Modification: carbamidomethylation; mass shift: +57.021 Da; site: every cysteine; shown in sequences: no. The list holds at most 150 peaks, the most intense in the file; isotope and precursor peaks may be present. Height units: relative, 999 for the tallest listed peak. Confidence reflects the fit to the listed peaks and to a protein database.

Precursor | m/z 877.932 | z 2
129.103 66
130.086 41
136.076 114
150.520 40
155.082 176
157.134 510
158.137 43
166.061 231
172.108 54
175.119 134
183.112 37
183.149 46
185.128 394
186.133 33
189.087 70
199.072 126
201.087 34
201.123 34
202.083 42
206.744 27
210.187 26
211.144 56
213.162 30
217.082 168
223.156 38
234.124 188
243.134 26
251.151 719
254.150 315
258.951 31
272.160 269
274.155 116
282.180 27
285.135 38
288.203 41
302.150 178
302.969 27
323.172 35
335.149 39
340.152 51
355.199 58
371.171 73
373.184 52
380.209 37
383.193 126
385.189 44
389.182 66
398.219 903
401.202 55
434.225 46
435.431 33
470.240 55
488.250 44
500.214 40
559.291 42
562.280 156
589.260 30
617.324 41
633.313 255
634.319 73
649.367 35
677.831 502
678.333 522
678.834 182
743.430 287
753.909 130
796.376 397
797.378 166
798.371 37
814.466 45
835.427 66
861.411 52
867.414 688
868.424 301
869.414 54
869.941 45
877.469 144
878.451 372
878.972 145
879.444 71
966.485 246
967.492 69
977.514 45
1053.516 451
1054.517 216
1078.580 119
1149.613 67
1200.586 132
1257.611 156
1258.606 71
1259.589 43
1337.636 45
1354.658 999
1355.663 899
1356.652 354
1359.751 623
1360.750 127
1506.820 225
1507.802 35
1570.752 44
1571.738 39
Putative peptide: AISEPGFSVAYANLCR (confidence 99%)
Monoisotopic mass: 1753.8458 Da | Intensity explained: 59% | Bonds covered: 13 of 15 | Taxon: Nematostella vectensis | Order not shown by the fragments: A1-I2, N13-L14
Assigned peaks:
* 136.076 = imm. Y
* 155.082 = internal PG
* 157.134 = a2+
* 158.137 = a2+ iso1
* 175.119 = y1+
* 183.112 = internal IS-H2O
* 185.128 = b2+
* 186.133 = b2+ iso1
* 189.087 = internal SE-CO
* 199.072 = internal SE-H2O
* 201.123 = internal IS
* 217.082 = internal SE
* 254.150 = b3-H2O+
* 272.160 = b3+
* 302.150 = internal PGF
* 335.149 = y2+
* 383.193 = b4-H2O+
* 389.182 = internal PGFS
* 401.202 = b4+
* 488.250 = internal PGFSV
* 559.291 = internal PGFSVA
* 562.280 = y4+
* 633.313 = y5+
* 634.319 = y5+ iso1
* 677.831 = y12++
* 678.333 = y12++ iso1
* 678.834 = y12++ iso2
* 796.376 = y6+
* 797.378 = y6+ iso1
* 867.414 = y7+
* 868.424 = y7+ iso1
* 869.414 = precursor-NH3++
* 966.485 = y8+
* 967.492 = y8+ iso1
* 1053.516 = y9+
* 1054.517 = y9+ iso1
* 1200.586 = y10+
* 1257.611 = y11+
* 1258.606 = y11+ iso1
* 1337.636 = y12-NH3+
* 1354.658 = y12+
* 1355.663 = y12+ iso1

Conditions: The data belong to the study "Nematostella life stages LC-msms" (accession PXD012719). The sample derives from Nematostella vectensis. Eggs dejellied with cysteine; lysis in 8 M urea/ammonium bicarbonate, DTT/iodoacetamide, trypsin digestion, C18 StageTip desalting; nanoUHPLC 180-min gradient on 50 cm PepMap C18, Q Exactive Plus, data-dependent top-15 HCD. Digestion: trypsin. For these spectra the fragmentation method was HCD.